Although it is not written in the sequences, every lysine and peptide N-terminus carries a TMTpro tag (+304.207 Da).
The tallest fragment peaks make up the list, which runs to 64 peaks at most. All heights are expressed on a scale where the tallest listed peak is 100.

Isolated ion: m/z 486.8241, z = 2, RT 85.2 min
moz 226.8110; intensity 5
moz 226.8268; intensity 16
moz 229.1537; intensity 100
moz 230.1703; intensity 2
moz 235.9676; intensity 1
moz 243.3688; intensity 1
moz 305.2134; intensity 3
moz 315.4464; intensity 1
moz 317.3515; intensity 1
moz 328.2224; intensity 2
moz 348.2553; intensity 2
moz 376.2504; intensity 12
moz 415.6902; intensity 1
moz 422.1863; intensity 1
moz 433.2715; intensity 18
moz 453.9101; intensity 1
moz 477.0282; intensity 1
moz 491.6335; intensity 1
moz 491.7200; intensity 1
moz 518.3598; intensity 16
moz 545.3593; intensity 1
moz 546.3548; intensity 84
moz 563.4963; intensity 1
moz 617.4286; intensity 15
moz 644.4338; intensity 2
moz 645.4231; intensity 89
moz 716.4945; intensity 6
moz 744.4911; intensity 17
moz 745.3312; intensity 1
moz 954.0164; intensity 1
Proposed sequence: AGLVVPL (probable, 95%)
Modified residues: only the fixed ones
Elemental formula: C40[13C]7H82N8[15N]2O11
Calculated monoisotopic mass: 971.6340 Da
Precursor error: -0.4 ppm
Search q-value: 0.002
Protein: Organic solvent tolerance protein (Bd3337, Q6MI38)
Species: Bdellovibrio bacteriovorus
Annotation: y2 at 229.15, intact tag at 305.21, y3 at 328.22, a1 at 348.26, b1 at 376.25, b2 at 433.27, a3 at 518.36, b3 at 546.35, a4 at 617.43, b4 at 645.42, a5 at 716.49, b5 at 744.49

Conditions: Sample organism: Bdellovibrio bacteriovorus HD100. Experimental condition: strain: HD100 and K-12 MG1655; material: cell pellet; genotype: wild type; medium: Ca/HEPES buffer. The digest was prepared with trypsin. Instrument = Orbitrap Fusion Lumos.